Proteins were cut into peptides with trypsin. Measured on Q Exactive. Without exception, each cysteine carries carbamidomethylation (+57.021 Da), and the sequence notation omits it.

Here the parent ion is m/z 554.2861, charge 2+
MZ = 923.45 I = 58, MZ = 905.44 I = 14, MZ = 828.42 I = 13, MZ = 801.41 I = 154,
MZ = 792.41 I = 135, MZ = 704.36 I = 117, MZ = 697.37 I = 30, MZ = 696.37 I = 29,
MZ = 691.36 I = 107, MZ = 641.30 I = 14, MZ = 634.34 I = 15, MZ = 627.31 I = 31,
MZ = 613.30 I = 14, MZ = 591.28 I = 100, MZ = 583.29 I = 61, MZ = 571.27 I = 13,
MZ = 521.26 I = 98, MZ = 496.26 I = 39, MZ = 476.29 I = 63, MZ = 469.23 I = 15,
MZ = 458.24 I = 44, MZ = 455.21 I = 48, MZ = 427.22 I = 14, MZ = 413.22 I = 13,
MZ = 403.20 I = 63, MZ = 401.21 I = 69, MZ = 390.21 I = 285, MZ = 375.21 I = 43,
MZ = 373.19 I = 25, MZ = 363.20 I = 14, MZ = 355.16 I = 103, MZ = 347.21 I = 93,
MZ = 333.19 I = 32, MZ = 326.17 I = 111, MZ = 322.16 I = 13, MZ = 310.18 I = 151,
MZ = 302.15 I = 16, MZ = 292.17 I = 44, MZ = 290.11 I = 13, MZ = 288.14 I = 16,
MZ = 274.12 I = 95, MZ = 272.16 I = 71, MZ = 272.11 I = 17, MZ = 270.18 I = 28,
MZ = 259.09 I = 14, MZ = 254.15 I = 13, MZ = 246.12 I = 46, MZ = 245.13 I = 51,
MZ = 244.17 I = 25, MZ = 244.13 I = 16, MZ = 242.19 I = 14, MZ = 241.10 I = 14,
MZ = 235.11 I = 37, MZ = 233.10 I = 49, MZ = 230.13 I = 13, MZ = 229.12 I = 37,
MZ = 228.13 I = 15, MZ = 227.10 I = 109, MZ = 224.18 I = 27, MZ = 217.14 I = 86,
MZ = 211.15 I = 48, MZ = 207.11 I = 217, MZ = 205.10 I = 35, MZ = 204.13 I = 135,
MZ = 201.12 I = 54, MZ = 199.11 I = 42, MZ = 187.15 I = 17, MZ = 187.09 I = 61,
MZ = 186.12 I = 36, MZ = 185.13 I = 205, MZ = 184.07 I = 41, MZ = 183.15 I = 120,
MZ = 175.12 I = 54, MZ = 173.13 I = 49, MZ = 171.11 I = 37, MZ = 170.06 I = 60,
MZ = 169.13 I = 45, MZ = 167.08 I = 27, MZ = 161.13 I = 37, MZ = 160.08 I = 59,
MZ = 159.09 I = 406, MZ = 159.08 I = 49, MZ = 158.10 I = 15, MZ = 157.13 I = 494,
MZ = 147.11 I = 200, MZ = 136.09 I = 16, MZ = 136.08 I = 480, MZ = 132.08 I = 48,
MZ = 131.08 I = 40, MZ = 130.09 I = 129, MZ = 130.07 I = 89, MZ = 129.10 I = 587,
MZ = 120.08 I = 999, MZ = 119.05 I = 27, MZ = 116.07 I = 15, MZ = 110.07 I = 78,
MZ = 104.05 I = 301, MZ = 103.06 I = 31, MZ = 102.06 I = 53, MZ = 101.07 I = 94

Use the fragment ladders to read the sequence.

Neutral precursor mass: 1106.558 Da, from m/z 554.2861 at charge 2+.

With water plus a proton (19.018) as the starting point, the y ladder from the C-terminus reads:
y1 147.11: +128.09 = K
y2 204.13: +57.02 = G
y3 390.21: +186.08 = W
y4 521.26: +131.05 = M
y5 634.34: +113.08 = L/I
y6 691.36: +57.02 = G
y7 792.41: +101.05 = T
y8 923.45: +131.04 = M
Interval from the last y ion to the full peptide (MH+): 184.11 = a gap that may be A + L/I (this step gives no order)

So far the sequence reads {184.11}MTGLMWGK, with masses in place of the unread parts. Any L could be I.

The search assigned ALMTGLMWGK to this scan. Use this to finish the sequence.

184.11 = AL (calculated 184.121)
Whole peptide: calculated 1106.562 Da, measured 1106.558.

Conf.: high, 99%
Matched peaks: immonium M at 104.05; y1-H2O at 129.10; y1-NH3 at 130.09; y1 at 147.11; a2 at 157.13; immonium W at 159.09; b2 at 185.13; y2-H2O at 186.12; y2 at 204.13; internal-TGL-H2O at 254.15; internal-MTG-H2O at 272.11; internal-TGL at 272.16; internal-MTG at 290.11; internal-GLM at 302.15; y3-NH3 at 373.19; y3 at 390.21; internal-LMTG at 403.20; y4 at 521.26; y5 at 634.34; y6 at 691.36; y7 at 792.41; y8-H2O at 905.44; y8 at 923.45